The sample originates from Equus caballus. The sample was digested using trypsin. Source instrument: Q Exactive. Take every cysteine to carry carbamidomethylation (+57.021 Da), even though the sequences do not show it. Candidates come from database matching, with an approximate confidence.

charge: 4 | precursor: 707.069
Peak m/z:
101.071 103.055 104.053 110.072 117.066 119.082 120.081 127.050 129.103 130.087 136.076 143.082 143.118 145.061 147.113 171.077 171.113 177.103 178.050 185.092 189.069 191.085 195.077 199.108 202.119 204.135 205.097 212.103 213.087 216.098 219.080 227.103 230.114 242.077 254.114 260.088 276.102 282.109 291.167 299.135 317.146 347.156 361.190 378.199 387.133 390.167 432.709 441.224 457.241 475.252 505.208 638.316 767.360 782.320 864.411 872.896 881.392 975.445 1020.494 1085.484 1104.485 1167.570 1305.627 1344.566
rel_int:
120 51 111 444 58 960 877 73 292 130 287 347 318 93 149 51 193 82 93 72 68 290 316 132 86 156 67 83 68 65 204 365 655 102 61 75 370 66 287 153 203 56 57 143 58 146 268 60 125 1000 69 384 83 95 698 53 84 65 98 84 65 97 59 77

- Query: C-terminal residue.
  K, that is, lysine.

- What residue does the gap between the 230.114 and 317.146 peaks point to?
  The observed gap, 87.032, agrees with the residue mass of serine (S), 87.032.

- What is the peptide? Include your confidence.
  TQSMGLGSDGFTDSHHFGVPEYPSSGK (confident, 99%)

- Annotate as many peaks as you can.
  101.071 (Q immonium), 104.053 (M immonium), 110.072 (H immonium), 117.066 (int. GS-CO), 120.081 (F immonium), 127.050 (int. GS-H2O), 129.103 (y1-H2O), 130.087 (y1-NH3), 136.076 (Y immonium), 143.118 (int. GL-CO), 145.061 (int. GS), 147.113 (y1), 171.113 (int. GL), 177.103 (int. GF-CO), 185.092 (int. PS), 189.069 (int. MG), 191.085 (int. SM-CO), 199.108 (int. PE-CO), 202.119 (a2), 204.135 (y2), 205.097 (int. GF), 212.103 (b2-H2O), 213.087 (b2-NH3), 216.098 (int. QS), 219.080 (int. SM), 227.103 (int. PE), 230.114 (b2), 242.077 (int. GSD-H2O), 260.088 (int. GSD), 276.102 (int. SMG), 291.167 (y3), 299.135 (b3-H2O), 317.146 (b3), 378.199 (y4), 390.167 (int. PEY), 432.709 (y8++), 441.224 (int. HFGV), 457.241 (y5-H2O), 475.252 (y5), 505.208 (b5), 638.316 (y6), 767.360 (y7), 864.411 (y8), 872.896 (y16++), 1020.494 (y10), 1104.485 (y21++), 1167.570 (y11)

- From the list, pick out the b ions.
  b2, b3 and b5.

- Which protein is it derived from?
  Fibrinogen A-alpha chain (O97641), residues 423 to 449; number of other genes with the same peptide: 1.